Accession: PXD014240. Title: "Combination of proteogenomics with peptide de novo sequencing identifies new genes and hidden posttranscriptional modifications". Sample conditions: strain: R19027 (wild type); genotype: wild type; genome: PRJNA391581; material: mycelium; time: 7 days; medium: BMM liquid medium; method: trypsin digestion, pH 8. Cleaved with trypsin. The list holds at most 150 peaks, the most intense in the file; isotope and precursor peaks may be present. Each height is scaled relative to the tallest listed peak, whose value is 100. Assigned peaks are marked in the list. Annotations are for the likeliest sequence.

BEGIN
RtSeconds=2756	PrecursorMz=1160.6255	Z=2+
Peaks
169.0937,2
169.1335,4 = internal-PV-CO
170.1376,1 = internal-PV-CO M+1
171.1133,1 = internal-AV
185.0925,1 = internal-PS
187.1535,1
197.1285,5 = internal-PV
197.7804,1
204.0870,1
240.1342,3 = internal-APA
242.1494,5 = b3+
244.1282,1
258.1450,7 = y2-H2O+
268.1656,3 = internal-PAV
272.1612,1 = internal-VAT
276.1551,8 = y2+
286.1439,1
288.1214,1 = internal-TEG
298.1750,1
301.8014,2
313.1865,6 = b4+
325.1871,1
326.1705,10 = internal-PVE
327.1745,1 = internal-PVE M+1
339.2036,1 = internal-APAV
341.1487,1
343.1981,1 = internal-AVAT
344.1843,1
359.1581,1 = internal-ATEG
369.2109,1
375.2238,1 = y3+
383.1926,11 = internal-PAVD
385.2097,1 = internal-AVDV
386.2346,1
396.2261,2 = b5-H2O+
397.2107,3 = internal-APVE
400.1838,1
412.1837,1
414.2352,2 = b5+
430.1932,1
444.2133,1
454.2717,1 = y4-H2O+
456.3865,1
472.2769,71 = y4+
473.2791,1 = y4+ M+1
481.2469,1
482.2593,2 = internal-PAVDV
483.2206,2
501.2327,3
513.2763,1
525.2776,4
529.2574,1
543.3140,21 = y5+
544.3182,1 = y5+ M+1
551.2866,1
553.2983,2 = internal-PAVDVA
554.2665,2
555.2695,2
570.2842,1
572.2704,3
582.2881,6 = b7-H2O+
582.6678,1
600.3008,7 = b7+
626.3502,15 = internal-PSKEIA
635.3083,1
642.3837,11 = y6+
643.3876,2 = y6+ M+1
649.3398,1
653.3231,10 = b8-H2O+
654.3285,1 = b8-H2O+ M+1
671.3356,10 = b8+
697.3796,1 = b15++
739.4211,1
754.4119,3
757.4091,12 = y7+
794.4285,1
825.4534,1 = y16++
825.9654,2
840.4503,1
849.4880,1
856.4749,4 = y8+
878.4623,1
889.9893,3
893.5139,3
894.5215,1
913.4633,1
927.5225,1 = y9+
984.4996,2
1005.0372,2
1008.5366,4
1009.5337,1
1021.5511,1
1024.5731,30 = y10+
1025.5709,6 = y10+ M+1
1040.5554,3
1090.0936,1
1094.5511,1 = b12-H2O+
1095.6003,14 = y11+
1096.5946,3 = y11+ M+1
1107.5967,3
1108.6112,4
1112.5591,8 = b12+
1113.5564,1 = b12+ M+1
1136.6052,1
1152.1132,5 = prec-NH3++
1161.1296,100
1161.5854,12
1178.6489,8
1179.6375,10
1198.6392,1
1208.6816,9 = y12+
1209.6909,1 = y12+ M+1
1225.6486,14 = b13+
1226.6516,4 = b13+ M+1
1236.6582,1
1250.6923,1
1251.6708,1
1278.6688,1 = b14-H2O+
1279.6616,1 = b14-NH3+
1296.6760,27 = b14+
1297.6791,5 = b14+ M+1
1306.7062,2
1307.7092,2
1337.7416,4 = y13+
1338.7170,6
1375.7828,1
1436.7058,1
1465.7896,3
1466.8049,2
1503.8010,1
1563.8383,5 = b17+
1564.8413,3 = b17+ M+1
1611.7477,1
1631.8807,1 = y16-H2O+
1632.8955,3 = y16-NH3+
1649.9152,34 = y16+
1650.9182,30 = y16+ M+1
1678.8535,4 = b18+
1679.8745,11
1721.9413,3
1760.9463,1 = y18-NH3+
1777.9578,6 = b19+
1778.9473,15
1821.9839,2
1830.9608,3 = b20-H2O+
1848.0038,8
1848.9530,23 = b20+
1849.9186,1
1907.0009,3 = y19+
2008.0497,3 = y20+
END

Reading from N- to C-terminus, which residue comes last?
Lysine (K).

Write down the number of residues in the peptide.
Residues: 24.

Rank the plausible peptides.
AAVATEGAPSKEIAPAVDVAPVEK (high, 99%)

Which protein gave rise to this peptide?
AMP-activated protein kinase glycogen-binding domain-containing protein (SMACR_07073, A0A8S8ZLW7), residues 707 to 730.

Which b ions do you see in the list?
b3, b4, b5, b7, b8, b12, b13, b14, b15, b17, b18, b19 and b20.

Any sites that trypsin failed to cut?
Missed cleavage count: 1; located after K11.